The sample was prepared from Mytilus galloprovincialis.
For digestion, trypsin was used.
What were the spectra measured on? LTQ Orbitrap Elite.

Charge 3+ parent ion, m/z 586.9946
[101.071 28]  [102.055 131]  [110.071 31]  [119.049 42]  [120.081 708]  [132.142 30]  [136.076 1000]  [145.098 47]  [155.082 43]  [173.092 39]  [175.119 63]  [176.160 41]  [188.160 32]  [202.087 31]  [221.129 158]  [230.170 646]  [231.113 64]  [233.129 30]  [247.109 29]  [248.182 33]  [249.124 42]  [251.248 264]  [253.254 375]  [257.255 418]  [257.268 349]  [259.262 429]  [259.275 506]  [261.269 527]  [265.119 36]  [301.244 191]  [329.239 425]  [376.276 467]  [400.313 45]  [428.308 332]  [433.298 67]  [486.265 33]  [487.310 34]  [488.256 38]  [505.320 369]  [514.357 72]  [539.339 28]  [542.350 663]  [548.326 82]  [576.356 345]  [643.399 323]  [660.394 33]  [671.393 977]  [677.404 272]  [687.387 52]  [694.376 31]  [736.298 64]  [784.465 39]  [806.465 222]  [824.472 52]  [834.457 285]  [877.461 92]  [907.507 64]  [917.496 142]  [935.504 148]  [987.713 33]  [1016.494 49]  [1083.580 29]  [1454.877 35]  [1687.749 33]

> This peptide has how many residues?
Peptide length = 11 residues.

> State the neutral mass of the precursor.
That works out to 1757.962 Da: (m/z − 1.00728) × 3.

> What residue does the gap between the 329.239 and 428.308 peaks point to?
Measured gap 99.069 versus residue mass 99.068: a match to valine (V).

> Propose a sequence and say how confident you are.
[TMT6plex]-VVNEYTFTAEK[TMT6plex] (prob. 99%)

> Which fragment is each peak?
376.28 y1 +K[TMT6plex], 505.32 y2 +E, 576.36 y3 +A, 677.40 y4 +T, 824.47 y5 +F, 329.24 b1 +[TMT6plex]-V, 428.31 b2 +V, 542.35 b3 +N, 671.39 b4 +E, 834.46 b5 +Y, 935.50 b6 +T, 487.31 y2-H2O, 806.47 y5-H2O, 907.51 y6-H2O, 917.50 b6-H2O, 301.24 a1, 400.31 a2, 514.36 a3, 643.40 a4, 145.10 int TA-CO, 155.08 int TA-H2O, 173.09 int TA, 221.13 int TF-CO, 231.11 int TF-H2O, 247.11 int YT-H2O, 249.12 int TF, 265.12 int YT, 102.06 immonium E, 120.08 immonium F, 136.08 immonium Y, 230.17 cleaved tag

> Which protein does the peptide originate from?
Ig-like domain-containing protein (MGAL_10B033035, A0A8B6EE65), residues 75 to 85.